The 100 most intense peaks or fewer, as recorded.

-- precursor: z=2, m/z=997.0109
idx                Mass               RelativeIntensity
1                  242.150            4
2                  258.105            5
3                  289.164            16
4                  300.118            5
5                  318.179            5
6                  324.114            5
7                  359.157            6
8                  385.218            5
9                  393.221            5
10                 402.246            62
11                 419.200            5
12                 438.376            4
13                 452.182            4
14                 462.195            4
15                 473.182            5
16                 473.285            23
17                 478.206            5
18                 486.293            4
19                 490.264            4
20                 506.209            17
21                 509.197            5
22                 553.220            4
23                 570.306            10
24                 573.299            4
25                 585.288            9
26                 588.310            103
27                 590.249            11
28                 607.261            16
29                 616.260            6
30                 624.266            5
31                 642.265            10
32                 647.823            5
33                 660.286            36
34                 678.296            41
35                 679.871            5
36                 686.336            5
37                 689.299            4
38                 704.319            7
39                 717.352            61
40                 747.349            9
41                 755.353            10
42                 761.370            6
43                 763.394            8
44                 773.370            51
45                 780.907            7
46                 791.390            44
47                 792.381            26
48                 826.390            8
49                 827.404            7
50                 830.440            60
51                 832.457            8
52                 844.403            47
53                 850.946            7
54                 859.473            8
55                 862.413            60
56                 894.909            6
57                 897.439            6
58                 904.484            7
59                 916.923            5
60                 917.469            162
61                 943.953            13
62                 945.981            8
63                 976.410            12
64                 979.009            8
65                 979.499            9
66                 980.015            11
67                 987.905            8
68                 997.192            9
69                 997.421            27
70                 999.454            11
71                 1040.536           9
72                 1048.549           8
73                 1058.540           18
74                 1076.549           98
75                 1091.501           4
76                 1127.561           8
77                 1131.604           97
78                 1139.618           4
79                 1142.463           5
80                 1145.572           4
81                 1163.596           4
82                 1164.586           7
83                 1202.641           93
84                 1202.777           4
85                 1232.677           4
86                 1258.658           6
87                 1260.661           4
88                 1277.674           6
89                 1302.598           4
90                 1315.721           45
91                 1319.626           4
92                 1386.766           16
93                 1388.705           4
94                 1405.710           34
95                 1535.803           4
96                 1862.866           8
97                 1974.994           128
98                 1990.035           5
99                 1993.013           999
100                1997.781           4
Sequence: STSETTALAK[hydroxyisobutyryl]SLEDALNR
Probability: 0.90
Elemental formula: C82H141N23O34; Precursor mass error: +3.1 ppm; Intensity explained: 79%; Bond coverage: 12 of 17; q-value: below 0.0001; Observed mass: 1992.007 Da; Order not fixed by the main ion series: S1-T5, N17-R18
Marked peaks: prec 1993.013 | y8 917.469 | y5 588.310 | b10 1076.549 | y9 1131.604 | y10 1202.641 | y3 402.246 | y6 717.352 | b9 862.413 | y7 830.440 | b8-18 773.370 | b9-18 844.403 | y11 1315.721 | b8 791.390 | b7 678.296 | b7-18 660.286 | b13 1405.710 | y4 473.285 | b10-18 1058.540 | b5 506.209 | y12 1386.766 | y2 289.164 | b6 607.261 | y5-18 570.306 | a10 1048.549 | y15-17^2 850.946 | b12-18 1258.658 | y3-17 385.218 | b3-18 258.105 | b11-18 1145.572 | b13-17 1388.705 | b11 1163.596 | b11-18^2 573.299 | internal LAK[hydroxyisobutyryl]S 486.293

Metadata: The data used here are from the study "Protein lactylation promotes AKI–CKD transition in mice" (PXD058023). Sample: Mus musculus. Recorded for this sample: material: kidney. Digestion was done with trypsin. Spectra were acquired on timsTOF Pro. Fragment peaks have been charge-reduced to 1+ wherever their charge could be determined.